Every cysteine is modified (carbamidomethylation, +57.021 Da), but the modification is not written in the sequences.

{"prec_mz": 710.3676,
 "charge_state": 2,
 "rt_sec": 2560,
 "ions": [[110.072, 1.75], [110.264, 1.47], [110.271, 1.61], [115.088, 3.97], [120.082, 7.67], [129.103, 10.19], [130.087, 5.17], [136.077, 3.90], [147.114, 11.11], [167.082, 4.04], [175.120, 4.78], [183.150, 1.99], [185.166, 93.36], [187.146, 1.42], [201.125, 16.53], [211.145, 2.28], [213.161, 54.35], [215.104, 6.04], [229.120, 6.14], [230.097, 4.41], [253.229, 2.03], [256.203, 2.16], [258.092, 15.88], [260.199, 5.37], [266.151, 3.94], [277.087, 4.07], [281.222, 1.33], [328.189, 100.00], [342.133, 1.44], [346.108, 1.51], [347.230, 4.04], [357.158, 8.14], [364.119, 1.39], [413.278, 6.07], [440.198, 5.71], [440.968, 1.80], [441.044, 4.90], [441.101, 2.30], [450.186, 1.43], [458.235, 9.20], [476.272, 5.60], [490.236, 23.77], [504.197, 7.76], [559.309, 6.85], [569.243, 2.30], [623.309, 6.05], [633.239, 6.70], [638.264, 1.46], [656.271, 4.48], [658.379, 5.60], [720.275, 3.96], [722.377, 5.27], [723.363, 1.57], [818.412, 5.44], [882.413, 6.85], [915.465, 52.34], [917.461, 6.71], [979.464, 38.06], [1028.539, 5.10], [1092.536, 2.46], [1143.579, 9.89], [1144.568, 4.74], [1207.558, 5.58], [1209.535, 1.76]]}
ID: LVDLPCVM[+15.9949]ESLK [0.99]
Modified residues: oxidation on M8
Chemical formula: C61H106N14O20S2
Precursor error: +4.0 ppm
Backbone bonds with an ion: 10 of 11
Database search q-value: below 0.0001
Protein: Transcription initiation factor TFIID subunit 7 (TAF7, Q15545)
Residues: 67-78
Matched peaks: y1-H2O = 129.10, y1-NH3 = 130.09, y1 = 147.11, int. LP-CO = 183.15, a2 = 185.17, int. SL = 201.13, int. LP = 211.15, b2 = 213.16, int. VD = 215.10, int. DL = 229.12, int. PC-CO = 230.10, int. PC = 258.09, y2 = 260.20, int. M[+15.9949]E = 277.09, b3 = 328.19, int. M[+15.9949]ES-H2O = 346.11, y3 = 347.23, int. M[+15.9949]ES = 364.12, y8-CH4SO(2+) = 458.24, y4 = 476.27, y8(2+) = 490.24, int. PCVM[+15.9949] = 504.20, y5-CH4SO = 559.31, y5 = 623.31, int. PCVM[+15.9949]E = 633.24, y6-CH4SO = 658.38, int. PCVM[+15.9949]ES = 720.28, y6 = 722.38, y7-CH4SO = 818.41, y7 = 882.41, y8-CH4SO = 915.47, y8 = 979.46, y9 = 1092.54, y10-CH4SO = 1143.58, y10 = 1207.56

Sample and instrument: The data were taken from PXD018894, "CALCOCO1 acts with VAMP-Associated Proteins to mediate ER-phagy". The sample material stems from Homo sapiens. Sample conditions: strain: Flp-In T-REx HEK293; material: cell lysate; genotype: stable expression of EGFP-CALCOCO1; treatment: bait: EGFP-CALCOCO1; extract: GFP immunoprecipitate. The proteins underwent trypsin digestion. Spectra from Q Exactive, fragmentation method HCD.